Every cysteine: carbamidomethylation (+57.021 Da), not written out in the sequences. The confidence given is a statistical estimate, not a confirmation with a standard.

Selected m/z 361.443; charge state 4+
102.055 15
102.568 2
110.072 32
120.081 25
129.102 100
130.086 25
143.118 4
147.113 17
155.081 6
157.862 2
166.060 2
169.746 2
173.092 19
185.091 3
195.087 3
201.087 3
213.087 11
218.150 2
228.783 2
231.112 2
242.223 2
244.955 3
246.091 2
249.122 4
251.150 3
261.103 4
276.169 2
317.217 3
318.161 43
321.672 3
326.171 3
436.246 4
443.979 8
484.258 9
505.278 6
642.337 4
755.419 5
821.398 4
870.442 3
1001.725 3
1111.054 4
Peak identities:
y1-H2O 129.102
H immonium 110.072
F immonium 120.081
y1-NH3 130.086
a2 173.092
y1 147.113
E immonium 102.055
y9++ 484.258
y5 505.278
y7 755.419
y6 642.337
y3 317.217
y8 870.442
b2 201.087
int(PDL) 326.171
y6++ 321.672
int(GMG) 246.091
Assignment: AEFKPDLHGMGIK, firm
Share of listed intensity explained: 69% | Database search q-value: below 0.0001 | Order not shown by the fragments: A1-E2, F3-K4, G9-M10, G11-I12

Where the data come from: The sample: material: cell pellet. Enzyme used for proteolysis: trypsin. The instrument in this experiment was Q Exactive.